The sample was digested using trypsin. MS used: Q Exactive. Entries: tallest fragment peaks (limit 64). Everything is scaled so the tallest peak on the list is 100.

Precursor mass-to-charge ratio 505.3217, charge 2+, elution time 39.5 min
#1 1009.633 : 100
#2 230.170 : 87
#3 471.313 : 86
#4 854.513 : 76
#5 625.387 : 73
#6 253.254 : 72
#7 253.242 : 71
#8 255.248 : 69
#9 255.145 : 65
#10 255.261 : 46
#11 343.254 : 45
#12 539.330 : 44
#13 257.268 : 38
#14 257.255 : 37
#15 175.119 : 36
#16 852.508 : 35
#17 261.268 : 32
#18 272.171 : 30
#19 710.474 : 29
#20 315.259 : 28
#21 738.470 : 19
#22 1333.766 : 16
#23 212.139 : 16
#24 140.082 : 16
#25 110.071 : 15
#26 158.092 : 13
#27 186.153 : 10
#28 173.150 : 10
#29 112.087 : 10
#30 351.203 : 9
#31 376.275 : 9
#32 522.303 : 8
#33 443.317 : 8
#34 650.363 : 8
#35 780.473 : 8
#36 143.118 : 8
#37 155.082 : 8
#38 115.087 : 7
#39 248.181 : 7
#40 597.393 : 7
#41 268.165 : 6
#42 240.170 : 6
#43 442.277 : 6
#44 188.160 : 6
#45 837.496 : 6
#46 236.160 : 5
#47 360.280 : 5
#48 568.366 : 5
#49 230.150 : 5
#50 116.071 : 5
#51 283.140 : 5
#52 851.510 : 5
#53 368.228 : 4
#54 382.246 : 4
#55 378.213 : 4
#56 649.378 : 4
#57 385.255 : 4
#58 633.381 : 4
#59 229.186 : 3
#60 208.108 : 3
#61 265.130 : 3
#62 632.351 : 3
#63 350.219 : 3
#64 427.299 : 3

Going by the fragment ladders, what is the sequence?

The precursor at m/z 505.3217 with charge 2+ has a neutral mass of 1008.629 Da.

The y ladder begins at 19.018 (water plus a proton) and is read from the C-terminus:
y1 175.119: +156.101 = R
y2 272.171: +97.052 = P
y3 385.255: +113.084 = L/I
y4 442.277: +57.022 = G
y5 539.330: +97.053 = P
The gap from the last y ion to the whole peptide (MH+) is 470.31, which corresponds to possibly L/I + Q, after taking off the terminal +229.16 (order not shown)

b series, read from the N-terminus, starting from a proton (1.007):
b1 343.254: +342.247 = L/I with the terminal +229.16
b2 471.313: +128.059 = Q
b3 568.366: +97.053 = P
b4 625.387: +57.021 = G
b5 738.470: +113.083 = L/I
Remainder from the last b ion to MH+ minus water: 253.16 = possibly P + R (order not shown)

The assignment is (+229.16)-LQPGIPR, and calculation gives its mass as 1008.628 Da. These steps cannot tell L from I.

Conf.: very strong, 99%
Fragment assignments: 175.119 [y1], 272.171 [y2], 385.255 [y3], 442.277 [y4], 539.330 [y5], 343.254 [b1], 471.313 [b2], 568.366 [b3], 625.387 [b4], 738.470 [b5], 158.092 [y1-NH3], 255.145 [y2-NH3], 368.228 [y3-NH3], 522.303 [y5-NH3], 650.363 [y6-NH3], 315.259 [a1], 443.317 [a2], 597.393 [a4], 710.474 [a5], 1009.633 [p], 268.165 [internal-PGI], 283.140 [internal-QPG], 112.087 [immonium R-NH3], 230.170 [whole tag]